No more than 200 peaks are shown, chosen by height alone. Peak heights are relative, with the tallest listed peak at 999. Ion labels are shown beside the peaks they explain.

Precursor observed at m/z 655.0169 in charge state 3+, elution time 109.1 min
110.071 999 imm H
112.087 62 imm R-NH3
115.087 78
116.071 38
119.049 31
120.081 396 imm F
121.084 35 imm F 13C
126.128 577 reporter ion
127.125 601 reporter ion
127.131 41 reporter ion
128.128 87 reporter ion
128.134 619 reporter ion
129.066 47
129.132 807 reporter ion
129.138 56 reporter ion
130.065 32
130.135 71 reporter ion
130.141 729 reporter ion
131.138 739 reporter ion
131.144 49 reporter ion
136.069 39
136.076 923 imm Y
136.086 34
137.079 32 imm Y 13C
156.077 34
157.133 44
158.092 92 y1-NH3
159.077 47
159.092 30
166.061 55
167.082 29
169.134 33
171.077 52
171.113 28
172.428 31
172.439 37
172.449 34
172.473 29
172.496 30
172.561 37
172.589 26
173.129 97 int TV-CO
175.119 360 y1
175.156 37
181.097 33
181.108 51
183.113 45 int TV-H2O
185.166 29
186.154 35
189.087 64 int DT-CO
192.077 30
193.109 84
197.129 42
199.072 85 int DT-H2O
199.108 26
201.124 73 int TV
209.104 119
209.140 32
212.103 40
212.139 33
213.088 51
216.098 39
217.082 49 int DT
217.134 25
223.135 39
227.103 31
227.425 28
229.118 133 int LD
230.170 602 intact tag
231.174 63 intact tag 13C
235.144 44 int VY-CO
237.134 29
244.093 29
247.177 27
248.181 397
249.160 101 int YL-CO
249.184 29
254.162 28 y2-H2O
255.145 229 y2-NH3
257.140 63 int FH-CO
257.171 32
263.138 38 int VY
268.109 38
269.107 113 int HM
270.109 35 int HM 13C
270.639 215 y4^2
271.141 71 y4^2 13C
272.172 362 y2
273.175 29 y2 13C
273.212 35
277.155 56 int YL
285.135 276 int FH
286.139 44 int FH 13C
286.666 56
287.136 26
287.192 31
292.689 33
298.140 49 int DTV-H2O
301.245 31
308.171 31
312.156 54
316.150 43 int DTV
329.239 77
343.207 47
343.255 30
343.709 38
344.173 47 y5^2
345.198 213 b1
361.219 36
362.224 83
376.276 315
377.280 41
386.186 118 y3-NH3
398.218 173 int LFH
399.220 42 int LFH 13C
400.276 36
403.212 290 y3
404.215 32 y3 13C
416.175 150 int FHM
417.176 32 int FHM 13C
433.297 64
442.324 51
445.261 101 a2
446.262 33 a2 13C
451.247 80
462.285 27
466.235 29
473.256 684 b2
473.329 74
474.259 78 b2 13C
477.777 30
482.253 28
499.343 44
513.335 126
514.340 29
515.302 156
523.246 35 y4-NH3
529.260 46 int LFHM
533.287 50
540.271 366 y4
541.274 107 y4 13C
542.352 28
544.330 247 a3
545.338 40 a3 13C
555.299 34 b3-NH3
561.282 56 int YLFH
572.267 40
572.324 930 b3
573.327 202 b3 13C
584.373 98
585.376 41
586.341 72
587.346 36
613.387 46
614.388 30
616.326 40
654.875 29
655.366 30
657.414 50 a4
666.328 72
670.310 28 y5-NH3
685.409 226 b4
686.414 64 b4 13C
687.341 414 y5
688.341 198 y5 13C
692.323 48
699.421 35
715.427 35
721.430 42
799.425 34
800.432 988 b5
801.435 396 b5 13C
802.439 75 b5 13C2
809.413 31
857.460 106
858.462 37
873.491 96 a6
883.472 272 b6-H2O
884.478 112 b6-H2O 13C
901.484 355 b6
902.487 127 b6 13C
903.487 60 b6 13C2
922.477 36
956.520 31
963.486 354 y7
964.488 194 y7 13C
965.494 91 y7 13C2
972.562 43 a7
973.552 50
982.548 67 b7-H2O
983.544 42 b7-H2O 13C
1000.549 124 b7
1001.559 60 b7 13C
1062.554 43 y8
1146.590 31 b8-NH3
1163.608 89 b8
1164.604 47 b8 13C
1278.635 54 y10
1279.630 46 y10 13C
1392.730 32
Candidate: [+229.1629]-DQVLDTVYLFHMPR (confident)
PTMs: a TMT 6/10/11-plex tag on the N-terminus
Molecular formula: C87[13C]4H140N21[15N]O24S
Monoisotopic mass: 1962.0236 Da
Bond coverage: 13 of 13
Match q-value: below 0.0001
Source protein: PAN2-PAN3 deadenylation complex catalytic subunit PAN2 (PAN2, Q504Q3)
Residues: 1098-1111
Organism: Homo sapiens
Precursor neutral mass: 1962.029 Da

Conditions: The sample material stems from Homo sapiens. Sample details: strain: HUDEP2; material: cells; mixed conditions: wild type and HBB knockout. The digesting enzyme was trypsin. Spectra from LTQ Orbitrap, fragmentation method HCD.